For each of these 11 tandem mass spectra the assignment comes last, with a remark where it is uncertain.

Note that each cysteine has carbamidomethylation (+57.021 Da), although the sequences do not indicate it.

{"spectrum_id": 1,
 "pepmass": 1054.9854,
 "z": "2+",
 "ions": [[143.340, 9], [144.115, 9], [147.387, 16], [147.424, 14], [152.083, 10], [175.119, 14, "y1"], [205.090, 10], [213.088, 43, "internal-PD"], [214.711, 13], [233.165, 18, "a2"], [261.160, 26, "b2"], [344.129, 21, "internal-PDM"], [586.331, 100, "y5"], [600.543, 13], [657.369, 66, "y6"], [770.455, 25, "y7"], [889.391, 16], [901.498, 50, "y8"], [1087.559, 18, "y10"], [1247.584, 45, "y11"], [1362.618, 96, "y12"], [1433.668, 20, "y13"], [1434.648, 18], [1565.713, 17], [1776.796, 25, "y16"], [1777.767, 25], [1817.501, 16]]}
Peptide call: FLAPDMADCADMLAPNTVR at M+1
P(correct): 99%
Bonds covered: 11 of 18 | Protein's organism: Trichoplusia ni

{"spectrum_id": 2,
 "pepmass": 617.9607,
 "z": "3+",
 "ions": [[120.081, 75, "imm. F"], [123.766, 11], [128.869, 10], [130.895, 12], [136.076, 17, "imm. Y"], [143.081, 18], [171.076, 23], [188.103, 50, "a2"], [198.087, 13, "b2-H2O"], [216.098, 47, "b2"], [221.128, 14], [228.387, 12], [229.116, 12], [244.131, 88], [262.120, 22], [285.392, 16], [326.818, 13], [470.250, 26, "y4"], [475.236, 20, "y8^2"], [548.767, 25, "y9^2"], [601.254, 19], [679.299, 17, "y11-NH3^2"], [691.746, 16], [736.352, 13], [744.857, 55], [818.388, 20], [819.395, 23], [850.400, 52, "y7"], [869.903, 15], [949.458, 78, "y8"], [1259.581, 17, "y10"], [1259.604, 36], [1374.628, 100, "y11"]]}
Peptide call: NTFIDYFVENHGHTR at M+2
P(correct): 98%
Bonds covered: 7 of 14 | Protein's organism: Trichoplusia ni

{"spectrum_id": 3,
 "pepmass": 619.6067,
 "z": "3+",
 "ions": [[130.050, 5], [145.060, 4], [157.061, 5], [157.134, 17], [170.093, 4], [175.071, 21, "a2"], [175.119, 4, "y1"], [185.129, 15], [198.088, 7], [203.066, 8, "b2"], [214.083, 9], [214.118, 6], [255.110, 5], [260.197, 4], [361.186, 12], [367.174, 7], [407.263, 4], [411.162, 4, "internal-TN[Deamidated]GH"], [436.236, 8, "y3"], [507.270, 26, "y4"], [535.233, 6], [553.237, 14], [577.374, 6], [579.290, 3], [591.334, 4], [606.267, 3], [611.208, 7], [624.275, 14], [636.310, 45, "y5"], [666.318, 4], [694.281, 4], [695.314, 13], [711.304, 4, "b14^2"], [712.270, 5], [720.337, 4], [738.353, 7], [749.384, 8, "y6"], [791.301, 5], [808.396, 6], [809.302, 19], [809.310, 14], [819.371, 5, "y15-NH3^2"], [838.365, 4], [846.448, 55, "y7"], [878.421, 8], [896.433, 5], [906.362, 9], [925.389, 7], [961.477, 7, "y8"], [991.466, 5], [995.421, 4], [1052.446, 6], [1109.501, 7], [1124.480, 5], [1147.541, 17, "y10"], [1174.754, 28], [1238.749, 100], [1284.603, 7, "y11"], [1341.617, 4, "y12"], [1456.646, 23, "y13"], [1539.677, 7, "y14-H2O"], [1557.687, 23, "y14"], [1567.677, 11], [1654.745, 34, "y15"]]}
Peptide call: DSPTN[Deamidated]GHGEDPLEAFNR
P(correct): 98%
Bonds covered: 13 of 16

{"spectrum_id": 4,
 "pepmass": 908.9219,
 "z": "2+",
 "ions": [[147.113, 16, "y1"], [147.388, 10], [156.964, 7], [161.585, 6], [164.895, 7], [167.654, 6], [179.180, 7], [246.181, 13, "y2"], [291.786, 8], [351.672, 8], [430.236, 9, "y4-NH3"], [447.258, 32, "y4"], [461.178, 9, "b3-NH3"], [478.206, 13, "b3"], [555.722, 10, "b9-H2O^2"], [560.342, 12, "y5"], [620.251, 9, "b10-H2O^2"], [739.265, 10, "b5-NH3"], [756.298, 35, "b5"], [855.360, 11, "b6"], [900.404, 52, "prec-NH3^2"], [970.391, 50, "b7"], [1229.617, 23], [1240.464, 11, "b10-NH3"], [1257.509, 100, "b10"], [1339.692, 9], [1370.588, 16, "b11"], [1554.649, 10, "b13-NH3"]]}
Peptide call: [Carbamyl]-RYDYDVDTGEISNVK
P(correct): 85%
Not ruled out: other, 15%
Bonds covered: 8 of 14 | Protein's organism: Trichoplusia ni

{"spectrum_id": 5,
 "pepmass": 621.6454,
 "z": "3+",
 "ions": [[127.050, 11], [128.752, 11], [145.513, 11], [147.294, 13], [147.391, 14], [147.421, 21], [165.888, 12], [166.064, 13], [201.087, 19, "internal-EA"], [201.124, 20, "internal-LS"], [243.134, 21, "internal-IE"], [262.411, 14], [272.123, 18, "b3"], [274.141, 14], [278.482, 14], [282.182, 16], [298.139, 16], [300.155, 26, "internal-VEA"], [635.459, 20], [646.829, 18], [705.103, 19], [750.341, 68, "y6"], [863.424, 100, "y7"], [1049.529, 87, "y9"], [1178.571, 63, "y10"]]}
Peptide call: GDVEAVIESVLSESHYK at M+1
P(correct): 90%
Bonds covered: 5 of 16 | Protein's organism: Trichoplusia ni

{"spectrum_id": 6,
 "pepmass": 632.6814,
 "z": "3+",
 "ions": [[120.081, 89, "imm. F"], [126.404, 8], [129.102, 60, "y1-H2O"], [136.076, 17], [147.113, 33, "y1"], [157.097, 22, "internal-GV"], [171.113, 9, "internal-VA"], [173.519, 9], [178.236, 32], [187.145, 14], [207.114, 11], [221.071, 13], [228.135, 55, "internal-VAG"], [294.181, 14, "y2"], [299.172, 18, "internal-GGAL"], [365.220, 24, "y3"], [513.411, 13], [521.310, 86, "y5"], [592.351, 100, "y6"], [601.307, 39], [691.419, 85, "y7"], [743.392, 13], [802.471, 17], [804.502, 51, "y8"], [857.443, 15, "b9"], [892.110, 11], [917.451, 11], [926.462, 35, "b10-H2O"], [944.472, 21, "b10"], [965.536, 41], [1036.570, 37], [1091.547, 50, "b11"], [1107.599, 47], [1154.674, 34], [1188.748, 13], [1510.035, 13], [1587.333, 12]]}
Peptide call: KVSGGALEDSFLVAGVAFK at M+1
P(correct): 99%
Bonds covered: 9 of 18 | Protein's organism: Trichoplusia ni

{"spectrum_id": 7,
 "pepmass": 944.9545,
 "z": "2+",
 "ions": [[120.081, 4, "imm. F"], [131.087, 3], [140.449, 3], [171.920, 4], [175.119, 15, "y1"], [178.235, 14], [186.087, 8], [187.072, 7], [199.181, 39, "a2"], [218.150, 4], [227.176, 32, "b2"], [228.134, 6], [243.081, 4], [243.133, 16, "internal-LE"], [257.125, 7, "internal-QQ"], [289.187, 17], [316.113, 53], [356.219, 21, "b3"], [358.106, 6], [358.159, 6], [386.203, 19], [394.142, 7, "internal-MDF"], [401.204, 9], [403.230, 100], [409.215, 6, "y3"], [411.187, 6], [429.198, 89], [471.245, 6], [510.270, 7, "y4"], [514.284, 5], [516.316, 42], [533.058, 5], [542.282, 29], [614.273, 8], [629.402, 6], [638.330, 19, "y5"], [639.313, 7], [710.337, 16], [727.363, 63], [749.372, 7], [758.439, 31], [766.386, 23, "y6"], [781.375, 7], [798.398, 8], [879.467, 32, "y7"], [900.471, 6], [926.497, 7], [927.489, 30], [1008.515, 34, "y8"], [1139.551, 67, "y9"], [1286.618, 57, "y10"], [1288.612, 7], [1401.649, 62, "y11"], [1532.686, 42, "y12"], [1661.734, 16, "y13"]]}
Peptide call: LLEMDFMELQQTYAR at M+1
P(correct): 99%
Bonds covered: 12 of 14 | Protein's organism: Trichoplusia ni

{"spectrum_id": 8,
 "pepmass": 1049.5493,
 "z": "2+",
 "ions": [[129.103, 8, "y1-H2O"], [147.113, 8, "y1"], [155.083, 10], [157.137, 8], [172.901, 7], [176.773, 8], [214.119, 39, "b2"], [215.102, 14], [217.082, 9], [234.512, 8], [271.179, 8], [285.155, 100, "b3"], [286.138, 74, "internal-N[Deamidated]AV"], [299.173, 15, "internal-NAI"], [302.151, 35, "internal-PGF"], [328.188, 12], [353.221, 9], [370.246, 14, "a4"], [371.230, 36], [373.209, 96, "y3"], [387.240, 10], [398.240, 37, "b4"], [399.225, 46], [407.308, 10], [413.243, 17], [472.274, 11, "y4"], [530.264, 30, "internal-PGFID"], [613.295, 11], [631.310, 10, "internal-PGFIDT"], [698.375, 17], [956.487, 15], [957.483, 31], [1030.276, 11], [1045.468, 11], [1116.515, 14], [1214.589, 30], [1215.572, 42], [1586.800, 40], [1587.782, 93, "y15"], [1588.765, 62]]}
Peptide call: VNAILPGFIDTPMAN[Deamidated]AVPEK
P(correct): 45%
Not ruled out: VN[Deamidated]AILPGFIDTPMANAVPEK, 40%; other, 15%
Protein's organism: Trichoplusia ni

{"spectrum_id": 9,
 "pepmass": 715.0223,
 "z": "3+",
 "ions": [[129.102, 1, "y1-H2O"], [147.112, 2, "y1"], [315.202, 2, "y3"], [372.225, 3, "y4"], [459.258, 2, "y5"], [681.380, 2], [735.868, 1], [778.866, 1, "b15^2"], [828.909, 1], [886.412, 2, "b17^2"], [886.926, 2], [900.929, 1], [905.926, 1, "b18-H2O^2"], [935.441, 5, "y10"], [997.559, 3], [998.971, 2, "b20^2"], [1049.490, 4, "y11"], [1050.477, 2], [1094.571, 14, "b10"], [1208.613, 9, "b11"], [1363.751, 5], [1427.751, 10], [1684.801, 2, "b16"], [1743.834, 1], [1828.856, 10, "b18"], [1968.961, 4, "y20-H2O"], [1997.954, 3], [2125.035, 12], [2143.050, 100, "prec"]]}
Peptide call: RPNRPSIASN[Deamidated]NSSSSQSGPAK
P(correct): 60%
Not ruled out: RPN[Deamidated]RPSIASNNSSSSQSGPAK, 15%; RPNRPSIASNN[Deamidated]SSSSQSGPAK, 10%; other, 15%

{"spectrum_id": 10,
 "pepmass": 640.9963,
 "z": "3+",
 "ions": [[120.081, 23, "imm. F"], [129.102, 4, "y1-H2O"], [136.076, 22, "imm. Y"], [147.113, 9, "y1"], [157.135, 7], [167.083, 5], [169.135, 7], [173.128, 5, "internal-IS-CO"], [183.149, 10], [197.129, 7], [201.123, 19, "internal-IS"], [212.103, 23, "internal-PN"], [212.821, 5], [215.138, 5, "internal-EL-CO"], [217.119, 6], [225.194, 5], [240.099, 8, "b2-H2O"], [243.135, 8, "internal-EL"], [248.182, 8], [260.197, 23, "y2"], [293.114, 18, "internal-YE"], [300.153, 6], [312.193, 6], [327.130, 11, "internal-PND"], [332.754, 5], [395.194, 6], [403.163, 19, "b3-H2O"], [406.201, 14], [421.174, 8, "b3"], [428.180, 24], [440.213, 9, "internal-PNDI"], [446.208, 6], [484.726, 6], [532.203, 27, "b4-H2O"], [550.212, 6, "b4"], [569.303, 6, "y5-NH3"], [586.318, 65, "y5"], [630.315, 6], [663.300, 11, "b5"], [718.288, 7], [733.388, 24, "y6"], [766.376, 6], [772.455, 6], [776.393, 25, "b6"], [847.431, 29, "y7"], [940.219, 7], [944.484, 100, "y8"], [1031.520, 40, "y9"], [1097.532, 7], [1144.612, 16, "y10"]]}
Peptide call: EQYELLISPNFPNDIK at M+1
P(correct): 99%
Bonds covered: 11 of 15

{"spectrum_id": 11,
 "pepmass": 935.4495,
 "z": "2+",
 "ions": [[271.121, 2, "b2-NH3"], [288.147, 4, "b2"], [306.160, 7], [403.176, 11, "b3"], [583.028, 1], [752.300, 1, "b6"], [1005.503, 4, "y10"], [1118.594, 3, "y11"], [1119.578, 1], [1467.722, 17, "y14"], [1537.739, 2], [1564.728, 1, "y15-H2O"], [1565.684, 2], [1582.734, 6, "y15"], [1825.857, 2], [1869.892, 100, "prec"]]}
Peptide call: MRN[Deamidated]GYELGPTAAANFTR
P(correct): 90%
Bonds covered: 4 of 16

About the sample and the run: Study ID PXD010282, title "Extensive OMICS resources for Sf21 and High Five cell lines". Species in the dataset: Spodoptera frugiperda and Trichoplusia ni. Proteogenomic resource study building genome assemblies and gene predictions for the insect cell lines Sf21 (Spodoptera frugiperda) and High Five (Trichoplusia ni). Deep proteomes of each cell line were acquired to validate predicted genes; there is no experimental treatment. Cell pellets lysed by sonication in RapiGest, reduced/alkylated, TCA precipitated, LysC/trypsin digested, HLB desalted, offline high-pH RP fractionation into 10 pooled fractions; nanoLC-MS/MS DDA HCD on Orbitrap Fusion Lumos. The proteins underwent trypsin digestion. Processing: isotope clusters collapsed and converted to charge 1; other peaks left as measured.